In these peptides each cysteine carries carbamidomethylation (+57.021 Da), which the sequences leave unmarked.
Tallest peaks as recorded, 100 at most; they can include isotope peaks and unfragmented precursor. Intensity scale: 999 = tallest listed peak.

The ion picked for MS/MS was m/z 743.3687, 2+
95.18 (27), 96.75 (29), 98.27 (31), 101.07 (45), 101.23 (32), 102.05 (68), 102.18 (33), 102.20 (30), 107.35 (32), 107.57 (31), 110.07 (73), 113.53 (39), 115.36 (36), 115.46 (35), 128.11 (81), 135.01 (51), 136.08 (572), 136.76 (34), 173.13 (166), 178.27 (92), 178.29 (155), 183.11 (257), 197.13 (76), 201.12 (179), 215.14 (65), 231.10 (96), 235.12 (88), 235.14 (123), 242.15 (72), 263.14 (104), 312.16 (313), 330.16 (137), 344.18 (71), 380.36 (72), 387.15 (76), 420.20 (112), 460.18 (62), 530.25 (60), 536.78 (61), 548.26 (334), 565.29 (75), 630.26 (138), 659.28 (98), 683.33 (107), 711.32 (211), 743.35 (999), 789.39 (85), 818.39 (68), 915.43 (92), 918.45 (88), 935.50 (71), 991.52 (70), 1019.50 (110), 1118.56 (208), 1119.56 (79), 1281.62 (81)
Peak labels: y9 915.43; b2 201.12; b3 330.16; b11 1118.56; b12 1281.62; b2-H2O 183.11; b3-H2O 312.16; a2 173.13; int(TEI) 344.18; int(QPHG) 420.20; int(PHGGAQ) 548.26; Q immonium 101.07; E immonium 102.05; H immonium 110.07; Y immonium 136.08; b11 isotope 1119.56
Best match: VTEIQPHGGAQYVS
ID confidence: 90%
Formula: C65H100N18O22 | Calculated monoisotopic mass: 1484.7260 Da | Bond coverage: 5 of 13 | Source protein: Pentraxin-related protein PTX3 (PTX3, P26022) | Position in protein: 368-381 | Organism: Homo sapiens | Peptide ends: one end was not made by the enzyme | Order taken from the database: V1-T2, I4-Q5, P6-Q11, V13-S14

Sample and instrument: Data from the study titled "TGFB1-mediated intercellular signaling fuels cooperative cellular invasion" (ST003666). Sampled organism(s): Homo sapiens. Proteolysis was carried out with trypsin. Which instrument and fragmentation? Thermo Orbitrap Fusion Lumos Tribrid and HCD.